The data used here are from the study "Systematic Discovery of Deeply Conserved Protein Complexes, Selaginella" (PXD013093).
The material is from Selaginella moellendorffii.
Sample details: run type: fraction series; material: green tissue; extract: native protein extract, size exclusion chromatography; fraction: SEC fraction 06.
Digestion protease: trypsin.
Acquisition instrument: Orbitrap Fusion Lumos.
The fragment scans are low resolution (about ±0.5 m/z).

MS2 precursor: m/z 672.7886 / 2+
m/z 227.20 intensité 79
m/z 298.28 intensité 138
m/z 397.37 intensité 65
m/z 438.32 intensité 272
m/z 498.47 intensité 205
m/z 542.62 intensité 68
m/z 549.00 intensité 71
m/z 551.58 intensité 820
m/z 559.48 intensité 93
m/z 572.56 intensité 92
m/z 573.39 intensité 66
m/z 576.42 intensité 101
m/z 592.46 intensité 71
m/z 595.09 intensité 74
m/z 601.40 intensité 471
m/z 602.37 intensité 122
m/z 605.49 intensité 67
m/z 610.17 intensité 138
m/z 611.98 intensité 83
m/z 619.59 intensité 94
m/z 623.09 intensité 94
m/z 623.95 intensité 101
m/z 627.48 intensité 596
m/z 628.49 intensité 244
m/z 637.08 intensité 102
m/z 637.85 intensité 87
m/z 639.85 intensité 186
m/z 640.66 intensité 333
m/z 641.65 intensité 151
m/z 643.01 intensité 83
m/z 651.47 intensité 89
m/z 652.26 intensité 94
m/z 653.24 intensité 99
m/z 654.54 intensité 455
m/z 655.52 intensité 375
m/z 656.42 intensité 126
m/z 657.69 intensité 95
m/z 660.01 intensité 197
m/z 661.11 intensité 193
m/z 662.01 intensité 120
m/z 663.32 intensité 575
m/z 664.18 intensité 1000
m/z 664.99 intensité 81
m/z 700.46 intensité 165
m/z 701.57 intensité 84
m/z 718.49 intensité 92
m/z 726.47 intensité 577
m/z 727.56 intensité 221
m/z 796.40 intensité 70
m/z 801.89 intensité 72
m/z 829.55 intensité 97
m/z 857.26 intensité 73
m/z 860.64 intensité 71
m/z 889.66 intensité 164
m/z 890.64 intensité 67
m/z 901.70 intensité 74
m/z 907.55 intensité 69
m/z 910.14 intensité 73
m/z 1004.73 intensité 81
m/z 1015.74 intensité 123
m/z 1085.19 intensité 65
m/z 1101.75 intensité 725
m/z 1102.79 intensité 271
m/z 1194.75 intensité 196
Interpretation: ENPDYVEDHLN [99%]
Mods: none
Precursor error: -0.2 ppm
Explained intensity: 54%
Bond coverage: 6 of 10
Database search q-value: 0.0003
Fragment matches:
m/z 227.20 intensité 79 = b2-NH3
m/z 298.28 intensité 138 = ?
m/z 397.37 intensité 65 = ?
m/z 438.32 intensité 272 = b4-H2O
m/z 498.47 intensité 205 = y4
m/z 542.62 intensité 68 = y9-H2O++
m/z 549.00 intensité 71 = ?
m/z 551.58 intensité 820 = y9++
m/z 559.48 intensité 93 = ?
m/z 572.56 intensité 92 = ?
m/z 573.39 intensité 66 = ?
m/z 576.42 intensité 101 = ?
m/z 592.46 intensité 71 = ?
m/z 595.09 intensité 74 = ?
m/z 601.40 intensité 471 = b5-H2O
m/z 602.37 intensité 122 = ?
m/z 605.49 intensité 67 = ?
m/z 610.17 intensité 138 = ?
m/z 611.98 intensité 83 = ?
m/z 619.59 intensité 94 = b5
m/z 623.09 intensité 94 = ?
m/z 623.95 intensité 101 = ?
m/z 627.48 intensité 596 = y5
m/z 628.49 intensité 244 = y5 M+1
m/z 637.08 intensité 102 = ?
m/z 637.85 intensité 87 = ?
m/z 639.85 intensité 186 = ?
m/z 640.66 intensité 333 = ?
m/z 641.65 intensité 151 = ?
m/z 643.01 intensité 83 = ?
m/z 651.47 intensité 89 = ?
m/z 652.26 intensité 94 = ?
m/z 653.24 intensité 99 = ?
m/z 654.54 intensité 455 = ?
m/z 655.52 intensité 375 = ?
m/z 656.42 intensité 126 = ?
m/z 657.69 intensité 95 = ?
m/z 660.01 intensité 197 = ?
m/z 661.11 intensité 193 = ?
m/z 662.01 intensité 120 = ?
m/z 663.32 intensité 575 = ?
m/z 664.18 intensité 1000 = precursor-H2O++
m/z 664.99 intensité 81 = ?
m/z 700.46 intensité 165 = b6-H2O
m/z 701.57 intensité 84 = b6-H2O M+1
m/z 718.49 intensité 92 = b6
m/z 726.47 intensité 577 = y6
m/z 727.56 intensité 221 = y6 M+1
m/z 796.40 intensité 70 = ?
m/z 801.89 intensité 72 = ?
m/z 829.55 intensité 97 = b7-H2O
m/z 857.26 intensité 73 = ?
m/z 860.64 intensité 71 = ?
m/z 889.66 intensité 164 = y7
m/z 890.64 intensité 67 = y7 M+1
m/z 901.70 intensité 74 = ?
m/z 907.55 intensité 69 = ?
m/z 910.14 intensité 73 = ?
m/z 1004.73 intensité 81 = y8
m/z 1015.74 intensité 123 = ?
m/z 1085.19 intensité 65 = ?
m/z 1101.75 intensité 725 = y9
m/z 1102.79 intensité 271 = y9 M+1
m/z 1194.75 intensité 196 = b10-H2O